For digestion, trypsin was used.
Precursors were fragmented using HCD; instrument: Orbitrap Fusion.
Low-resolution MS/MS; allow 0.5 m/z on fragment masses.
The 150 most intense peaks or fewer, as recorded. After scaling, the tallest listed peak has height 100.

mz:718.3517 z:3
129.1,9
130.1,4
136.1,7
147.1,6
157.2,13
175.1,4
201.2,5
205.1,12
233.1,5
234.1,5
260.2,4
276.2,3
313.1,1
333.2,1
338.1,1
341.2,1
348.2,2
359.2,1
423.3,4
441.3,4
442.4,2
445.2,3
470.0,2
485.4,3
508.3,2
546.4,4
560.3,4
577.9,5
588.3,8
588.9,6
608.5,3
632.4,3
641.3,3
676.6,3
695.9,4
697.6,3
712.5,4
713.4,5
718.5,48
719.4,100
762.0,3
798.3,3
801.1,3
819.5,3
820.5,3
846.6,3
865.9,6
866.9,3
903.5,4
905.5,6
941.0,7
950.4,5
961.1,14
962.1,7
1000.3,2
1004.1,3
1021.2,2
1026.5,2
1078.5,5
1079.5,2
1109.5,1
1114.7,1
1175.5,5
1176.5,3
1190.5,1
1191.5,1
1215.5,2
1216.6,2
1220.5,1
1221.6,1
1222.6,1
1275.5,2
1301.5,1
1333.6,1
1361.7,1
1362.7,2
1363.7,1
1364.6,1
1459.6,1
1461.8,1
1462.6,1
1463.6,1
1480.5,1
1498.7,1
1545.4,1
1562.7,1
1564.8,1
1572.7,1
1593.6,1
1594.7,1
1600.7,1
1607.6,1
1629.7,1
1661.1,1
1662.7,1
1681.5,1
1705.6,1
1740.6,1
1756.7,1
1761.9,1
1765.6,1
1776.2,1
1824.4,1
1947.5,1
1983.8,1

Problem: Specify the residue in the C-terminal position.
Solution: K, that is, lysine.

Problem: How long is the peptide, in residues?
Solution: Residue count: 17.

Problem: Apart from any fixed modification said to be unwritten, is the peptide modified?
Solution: No modification to report.

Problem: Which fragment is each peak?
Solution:
- 147.1: y1 +K
- 260.2: y2 +L
- 423.3: y3 +Y
- 560.3: y4 +H
- 1078.5: y8
- 1215.5: y9 +H
- 608.5: y9^2
- 1362.7: y10 +F
- 1461.8: y11 +V
- 1562.7: y12 +T
- 903.5: y14^2 +DK
- 961.1: y15^2 +D
- 641.3: y15^3
- 1026.5: y16^2 +M
- 233.1: b2 +TM
- 348.2: b3 +D
- 470.0: b8^2
- 359.2: b9^3 +H
- 1333.6: b11 +EE
- 1480.5: b12 +F
- 1593.6: b13 +I
- 865.9: b14^2 +H
- 577.9: b14^3
- 1004.1: b16^2 +YL
- 129.1: y1-H2O
- 1463.6: b12-NH3
- 205.1: a2
- 712.5: p-H2O^3
- 136.1: imm. Y
- 1079.5: y8+i
- 1363.7: y10+i
- 1594.7: b13+i

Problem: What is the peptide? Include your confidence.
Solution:
* TMDDKTVFHEEFIHYLK (very high)